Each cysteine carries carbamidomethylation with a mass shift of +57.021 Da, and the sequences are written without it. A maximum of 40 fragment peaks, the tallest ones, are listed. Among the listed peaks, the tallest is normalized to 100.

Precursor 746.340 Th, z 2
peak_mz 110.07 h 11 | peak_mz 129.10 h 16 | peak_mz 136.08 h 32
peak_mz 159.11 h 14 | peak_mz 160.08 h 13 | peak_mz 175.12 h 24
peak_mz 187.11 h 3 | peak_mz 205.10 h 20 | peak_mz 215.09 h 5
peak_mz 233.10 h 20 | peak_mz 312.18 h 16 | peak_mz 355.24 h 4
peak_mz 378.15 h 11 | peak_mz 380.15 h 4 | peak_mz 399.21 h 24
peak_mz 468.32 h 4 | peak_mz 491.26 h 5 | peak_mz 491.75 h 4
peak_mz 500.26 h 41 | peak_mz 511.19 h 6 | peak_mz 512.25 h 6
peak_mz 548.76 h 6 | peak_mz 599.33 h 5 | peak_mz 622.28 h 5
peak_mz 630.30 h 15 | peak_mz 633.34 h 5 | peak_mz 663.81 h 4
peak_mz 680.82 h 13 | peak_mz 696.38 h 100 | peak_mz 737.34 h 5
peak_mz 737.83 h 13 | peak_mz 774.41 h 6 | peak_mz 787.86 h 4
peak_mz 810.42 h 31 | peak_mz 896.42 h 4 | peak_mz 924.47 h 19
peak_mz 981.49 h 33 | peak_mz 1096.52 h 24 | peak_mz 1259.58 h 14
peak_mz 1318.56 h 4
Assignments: y1 175.12 | y2 312.18 | y3 399.21 | y4 500.26 | y5 599.33 | y6 696.38 | y7 810.42 | y8 924.47 | y9 981.49 | y9++ 491.26 | y10 1096.52 | y10++ 548.76 | y11 1259.58 | y11++ 630.30 | y12++ 680.82 | b2 233.10 | b4 511.19 | b2-H2O 215.09 | b3-H2O 378.15 | a2 205.10 | precursor-H2O++ 737.34 | precursor-NH3++ 737.83 | internal TYD 380.15 | imm. H 110.07 | imm. Y 136.08
Assignment: MTYDGNNPVTSHR - 0.99
Modifications: none
Molecular formula: C61H94N20O22S
Theoretical neutral mass: 1490.6572 Da
Intensity explained: 84%
Bonds covered: 12 of 12
Protein match: Solute carrier organic anion transporter family member 1B1 (SLCO1B1, Q9Y6L6)
Precursor neutral mass: 1490.665 Da
Residues whose order the peaks leave open: none

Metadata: Sampled organism(s): Homo sapiens. Spectra were acquired by HCD fragmentation.